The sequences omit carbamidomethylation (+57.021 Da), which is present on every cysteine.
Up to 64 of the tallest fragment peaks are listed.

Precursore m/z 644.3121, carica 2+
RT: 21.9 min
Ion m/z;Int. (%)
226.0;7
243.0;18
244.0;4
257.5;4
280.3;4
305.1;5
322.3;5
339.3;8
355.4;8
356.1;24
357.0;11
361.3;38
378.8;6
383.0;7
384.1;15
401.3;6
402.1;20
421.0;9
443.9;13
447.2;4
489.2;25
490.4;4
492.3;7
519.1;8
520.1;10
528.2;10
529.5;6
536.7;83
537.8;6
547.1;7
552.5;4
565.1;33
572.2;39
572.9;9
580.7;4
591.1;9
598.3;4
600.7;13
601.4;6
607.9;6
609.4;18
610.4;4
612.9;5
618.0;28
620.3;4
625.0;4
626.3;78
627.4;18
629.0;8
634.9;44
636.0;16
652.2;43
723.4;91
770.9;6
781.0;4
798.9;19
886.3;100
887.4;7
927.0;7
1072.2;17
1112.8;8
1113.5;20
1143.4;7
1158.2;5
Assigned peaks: y3 +GER = 361.3; y4 +K = 489.2; y5 +Y = 652.2; y6 +A = 723.4; y7 +Y = 886.3; y7^2 = 443.9; y8 +W = 1072.2; y8^2 = 536.7; y9 +A = 1143.4; y9^2 = 572.2; y10^2 +G = 600.7; b4 = 402.1; b5 +Y = 565.1; b10 = 1113.5; b4-H2O = 384.1; b5-H2O = 547.1; precursor-H2O^2 = 634.9; y7+i = 887.4
Assignment: SGAWYAYKGER, 99%
Elemental formula: C59H82N16O17
Theoretical neutral mass: 1286.6044 Da
Matched intensity: 58%
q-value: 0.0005
Protein match: Protein RecA (recA, A0A2T5ILH1)
Residues: 289-299
Species: Trichococcus patagoniensis

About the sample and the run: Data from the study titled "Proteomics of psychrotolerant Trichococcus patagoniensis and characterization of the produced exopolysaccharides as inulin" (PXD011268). The sample comes from Trichococcus patagoniensis. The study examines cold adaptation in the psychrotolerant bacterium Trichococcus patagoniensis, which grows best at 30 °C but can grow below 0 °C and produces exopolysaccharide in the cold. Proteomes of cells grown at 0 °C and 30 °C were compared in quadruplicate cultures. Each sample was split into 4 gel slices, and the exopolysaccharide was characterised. Recorded for this sample: strain: DSM 18806T; material: cells; treatment: growth at 30 °C; extract: French press lysate, in-gel tryptic digest; fraction: gel slice b. The enzyme used for digestion was trypsin. Measured on LTQ Orbitrap (CID). Low-resolution MS/MS; allow 0.5 m/z on fragment masses.